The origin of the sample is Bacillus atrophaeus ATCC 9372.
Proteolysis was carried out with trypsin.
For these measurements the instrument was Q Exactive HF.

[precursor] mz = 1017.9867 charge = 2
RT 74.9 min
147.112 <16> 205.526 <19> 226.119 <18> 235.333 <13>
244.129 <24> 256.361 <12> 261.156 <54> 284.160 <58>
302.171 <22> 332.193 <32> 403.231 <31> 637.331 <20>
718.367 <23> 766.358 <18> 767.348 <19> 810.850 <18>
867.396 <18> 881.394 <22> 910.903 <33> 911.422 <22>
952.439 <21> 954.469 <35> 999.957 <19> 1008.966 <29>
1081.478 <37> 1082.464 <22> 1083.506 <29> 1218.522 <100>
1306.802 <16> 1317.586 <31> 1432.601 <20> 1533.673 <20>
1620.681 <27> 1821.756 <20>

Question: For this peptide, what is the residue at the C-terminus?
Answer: Lysine (K).

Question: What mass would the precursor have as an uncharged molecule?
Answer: Evaluating 2 × (m/z − 1.00728) gives 2033.959 Da.

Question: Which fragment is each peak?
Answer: 147.112 [y1] | 261.156 [y2] | 332.193 [y3] | 403.231 [y4] | 637.331 [y6] | 766.358 [y7] | 881.394 [y8] | 952.439 [y9] | 1081.478 [y10] | 1218.522 [y11] | 1317.586 [y12] | 1533.673 [y14] | 767.348 [y14++] | 810.850 [y15++] | 867.396 [y16++] | 910.903 [y17++] | 302.171 [b3] | 718.367 [b7] | 244.129 [y2-NH3] | 284.160 [b3-H2O] | 1008.966 [p-H2O++]

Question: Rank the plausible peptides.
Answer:
  ITSLSTDVHEADESFAANK	very strong, 99%

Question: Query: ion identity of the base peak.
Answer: m/z 1218.522 is labelled y11, which refers to the last 11 residues (HEADESFAANK), charge 1+.